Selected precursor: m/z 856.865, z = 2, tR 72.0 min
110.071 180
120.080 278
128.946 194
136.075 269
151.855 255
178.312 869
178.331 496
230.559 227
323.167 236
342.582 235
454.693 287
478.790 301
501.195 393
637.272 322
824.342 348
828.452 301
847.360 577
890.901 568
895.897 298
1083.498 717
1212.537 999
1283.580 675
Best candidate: DENAAEAEFVAYC[Nethylmaleimide]R
Estimated probability: 90%
Monoisotopic mass: 1711.7148 Da; Share of listed intensity explained: 40%; Backbone bonds with an ion: 4 of 13; Residues the ladder does not order: D1-A4, A7-V10, A11-R14
Marked peaks: 637.272 y4, 1083.498 y8, 1212.537 y9, 1283.580 y10, 501.195 b5, 120.080 imm F, 136.075 imm Y

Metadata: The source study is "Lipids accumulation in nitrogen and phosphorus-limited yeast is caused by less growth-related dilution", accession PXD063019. The study covers Yarrowia lipolytica and Rhodotorula toruloides. Experimental condition: strain: IFO0880; material: cells; method: label-free data-dependent acquisition, Orbitrap Fusion Lumos. Protein cleavage by trypsin. The spectra were recorded with HCD fragmentation.